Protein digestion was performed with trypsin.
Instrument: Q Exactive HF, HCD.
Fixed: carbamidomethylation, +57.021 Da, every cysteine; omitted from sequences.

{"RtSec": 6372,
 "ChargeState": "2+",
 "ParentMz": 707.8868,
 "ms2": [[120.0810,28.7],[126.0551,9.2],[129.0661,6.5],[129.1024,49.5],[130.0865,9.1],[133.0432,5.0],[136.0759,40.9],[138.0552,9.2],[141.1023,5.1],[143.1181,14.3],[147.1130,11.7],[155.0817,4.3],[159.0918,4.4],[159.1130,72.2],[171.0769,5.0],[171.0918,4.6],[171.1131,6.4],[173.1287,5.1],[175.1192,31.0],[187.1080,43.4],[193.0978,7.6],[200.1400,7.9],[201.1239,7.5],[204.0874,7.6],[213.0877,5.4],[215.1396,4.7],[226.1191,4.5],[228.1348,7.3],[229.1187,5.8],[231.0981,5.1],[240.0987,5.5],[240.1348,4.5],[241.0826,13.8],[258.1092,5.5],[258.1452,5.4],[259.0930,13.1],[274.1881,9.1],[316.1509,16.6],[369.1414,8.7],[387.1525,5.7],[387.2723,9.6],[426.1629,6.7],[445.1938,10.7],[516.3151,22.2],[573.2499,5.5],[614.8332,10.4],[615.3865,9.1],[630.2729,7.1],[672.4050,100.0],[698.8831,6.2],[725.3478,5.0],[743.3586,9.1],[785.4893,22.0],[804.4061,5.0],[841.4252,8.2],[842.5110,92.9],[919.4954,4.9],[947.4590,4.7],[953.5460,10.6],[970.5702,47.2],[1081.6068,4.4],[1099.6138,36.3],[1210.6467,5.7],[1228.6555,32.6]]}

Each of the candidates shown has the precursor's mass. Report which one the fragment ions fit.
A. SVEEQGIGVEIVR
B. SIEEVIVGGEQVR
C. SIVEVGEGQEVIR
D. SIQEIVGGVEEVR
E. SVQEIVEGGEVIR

A

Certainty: near certain, 99%
Interpreted peaks: 672.4050 y6; 842.5110 y8; 159.1130 a2; 970.5702 y9; 187.1080 b2; 1099.6138 y10; 1228.6555 y11; 175.1192 y1; 516.3151 y4; 785.4893 y7; 316.1509 b3; 143.1181 GI-CO internal; 241.0826 EE-H2O internal; 259.0930 EE internal; 445.1938 b4; 953.5460 y9-NH3; 614.8332 y11++; 387.2723 y3; 274.1881 y2; 743.3586 b7; 615.3865 y5; 369.1414 EEQ-H2O internal; 201.1239 VE-CO internal; 228.1348 GIG internal; 630.2729 b6; 171.1131 GI internal; 698.8831 parent-H2O++; 229.1187 VE internal; 387.1525 EEQ internal; 1210.6467 y11-H2O; 573.2499 b5; 240.0987 EQ-H2O internal; 258.1092 EQ internal; 231.0981 EE-CO internal; 725.3478 b7-H2O; 1081.6068 y10-H2O